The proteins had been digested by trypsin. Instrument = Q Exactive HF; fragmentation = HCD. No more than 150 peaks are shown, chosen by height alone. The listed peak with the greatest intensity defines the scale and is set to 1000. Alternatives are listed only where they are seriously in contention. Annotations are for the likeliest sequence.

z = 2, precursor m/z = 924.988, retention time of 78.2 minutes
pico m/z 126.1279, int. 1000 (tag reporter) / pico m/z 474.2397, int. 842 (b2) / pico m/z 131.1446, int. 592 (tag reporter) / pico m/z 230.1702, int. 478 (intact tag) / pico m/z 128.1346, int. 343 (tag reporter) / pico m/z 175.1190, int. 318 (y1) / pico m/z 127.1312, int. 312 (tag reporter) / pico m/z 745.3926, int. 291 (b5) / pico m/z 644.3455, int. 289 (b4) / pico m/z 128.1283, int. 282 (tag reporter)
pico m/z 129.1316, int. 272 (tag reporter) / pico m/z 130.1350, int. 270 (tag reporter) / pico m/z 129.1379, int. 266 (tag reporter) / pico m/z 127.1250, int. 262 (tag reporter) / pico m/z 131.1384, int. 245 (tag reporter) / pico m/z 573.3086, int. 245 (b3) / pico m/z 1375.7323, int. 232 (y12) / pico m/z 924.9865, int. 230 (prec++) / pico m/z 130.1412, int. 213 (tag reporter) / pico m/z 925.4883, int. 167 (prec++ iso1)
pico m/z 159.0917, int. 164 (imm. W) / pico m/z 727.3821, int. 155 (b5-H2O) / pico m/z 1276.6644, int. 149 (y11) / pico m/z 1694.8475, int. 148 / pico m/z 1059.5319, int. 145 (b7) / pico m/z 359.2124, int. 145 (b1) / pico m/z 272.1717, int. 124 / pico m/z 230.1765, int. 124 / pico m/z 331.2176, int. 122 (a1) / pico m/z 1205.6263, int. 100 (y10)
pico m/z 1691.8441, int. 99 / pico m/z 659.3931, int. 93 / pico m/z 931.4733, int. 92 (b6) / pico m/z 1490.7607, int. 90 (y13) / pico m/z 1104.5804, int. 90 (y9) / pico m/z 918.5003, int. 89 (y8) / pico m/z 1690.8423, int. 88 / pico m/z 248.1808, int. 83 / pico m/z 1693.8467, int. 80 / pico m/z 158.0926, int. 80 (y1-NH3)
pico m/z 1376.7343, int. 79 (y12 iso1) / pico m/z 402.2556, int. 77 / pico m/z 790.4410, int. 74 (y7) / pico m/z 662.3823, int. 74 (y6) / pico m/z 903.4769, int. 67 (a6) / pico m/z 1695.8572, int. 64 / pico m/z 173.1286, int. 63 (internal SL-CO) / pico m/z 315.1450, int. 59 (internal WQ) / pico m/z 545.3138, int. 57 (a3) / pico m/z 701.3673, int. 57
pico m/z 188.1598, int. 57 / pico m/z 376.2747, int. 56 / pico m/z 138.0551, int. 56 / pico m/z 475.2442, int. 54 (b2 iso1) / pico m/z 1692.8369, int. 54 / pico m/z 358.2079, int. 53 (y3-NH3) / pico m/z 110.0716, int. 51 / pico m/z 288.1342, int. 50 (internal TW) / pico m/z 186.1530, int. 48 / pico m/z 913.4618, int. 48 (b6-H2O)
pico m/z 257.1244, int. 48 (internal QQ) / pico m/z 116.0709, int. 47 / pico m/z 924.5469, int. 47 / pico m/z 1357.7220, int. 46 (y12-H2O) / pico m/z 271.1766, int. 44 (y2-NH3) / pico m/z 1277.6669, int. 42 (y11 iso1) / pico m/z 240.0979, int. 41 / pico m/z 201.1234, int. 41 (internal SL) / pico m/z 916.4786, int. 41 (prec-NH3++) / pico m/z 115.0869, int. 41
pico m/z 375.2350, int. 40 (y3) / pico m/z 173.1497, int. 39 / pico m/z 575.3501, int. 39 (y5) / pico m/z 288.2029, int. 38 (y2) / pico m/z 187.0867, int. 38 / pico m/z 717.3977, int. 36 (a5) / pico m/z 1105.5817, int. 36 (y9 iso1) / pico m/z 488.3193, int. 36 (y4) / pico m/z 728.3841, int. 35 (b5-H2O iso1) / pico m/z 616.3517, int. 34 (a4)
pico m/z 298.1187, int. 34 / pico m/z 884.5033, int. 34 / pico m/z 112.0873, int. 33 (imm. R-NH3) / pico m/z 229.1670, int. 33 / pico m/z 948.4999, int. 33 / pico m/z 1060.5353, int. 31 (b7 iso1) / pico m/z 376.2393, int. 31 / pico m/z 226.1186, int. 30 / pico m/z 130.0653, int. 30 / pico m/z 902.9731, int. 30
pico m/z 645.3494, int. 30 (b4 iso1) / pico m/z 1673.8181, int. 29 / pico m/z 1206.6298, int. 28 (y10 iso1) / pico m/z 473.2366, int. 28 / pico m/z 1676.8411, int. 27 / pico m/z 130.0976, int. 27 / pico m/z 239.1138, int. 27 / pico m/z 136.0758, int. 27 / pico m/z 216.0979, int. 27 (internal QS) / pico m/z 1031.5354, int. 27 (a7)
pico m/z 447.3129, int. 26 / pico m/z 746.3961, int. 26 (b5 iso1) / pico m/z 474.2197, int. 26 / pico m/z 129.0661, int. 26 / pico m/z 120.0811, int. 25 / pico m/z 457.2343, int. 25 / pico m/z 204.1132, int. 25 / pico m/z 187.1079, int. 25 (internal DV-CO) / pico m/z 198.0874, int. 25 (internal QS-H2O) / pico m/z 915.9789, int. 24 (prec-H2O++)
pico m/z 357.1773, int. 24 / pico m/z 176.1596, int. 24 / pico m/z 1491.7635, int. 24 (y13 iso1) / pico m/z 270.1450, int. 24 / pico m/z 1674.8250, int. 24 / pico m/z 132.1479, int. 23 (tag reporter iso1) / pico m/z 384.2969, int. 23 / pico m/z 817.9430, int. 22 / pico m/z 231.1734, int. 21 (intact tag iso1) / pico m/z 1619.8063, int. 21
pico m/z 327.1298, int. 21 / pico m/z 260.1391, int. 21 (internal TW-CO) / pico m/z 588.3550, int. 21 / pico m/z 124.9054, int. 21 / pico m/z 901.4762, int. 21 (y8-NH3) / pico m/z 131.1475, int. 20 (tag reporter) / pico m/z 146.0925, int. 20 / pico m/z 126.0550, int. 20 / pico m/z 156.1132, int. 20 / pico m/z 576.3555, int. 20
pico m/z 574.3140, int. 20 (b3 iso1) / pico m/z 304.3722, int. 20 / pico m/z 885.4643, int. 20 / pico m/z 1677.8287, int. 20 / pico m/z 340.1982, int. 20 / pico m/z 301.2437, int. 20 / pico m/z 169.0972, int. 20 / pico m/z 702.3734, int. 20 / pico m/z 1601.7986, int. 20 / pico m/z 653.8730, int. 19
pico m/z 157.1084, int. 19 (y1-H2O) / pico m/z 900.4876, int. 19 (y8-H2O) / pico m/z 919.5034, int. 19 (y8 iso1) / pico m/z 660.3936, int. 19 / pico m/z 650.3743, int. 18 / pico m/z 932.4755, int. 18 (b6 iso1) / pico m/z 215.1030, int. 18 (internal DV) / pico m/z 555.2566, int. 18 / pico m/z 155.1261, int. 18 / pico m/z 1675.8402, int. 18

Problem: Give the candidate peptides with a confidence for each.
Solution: [TMT6plex]-EDVATWQQSSLSLR [99%]
Looks chimeric with: [TMT6plex]-LGSTAPQVLSTSSPAQQAENEAK[TMT6plex]/3 at m/z 924.83, with y1 376.2747, y2 447.3129, y3 576.3555, b4 588.3550, b5 659.3931, b7 884.5033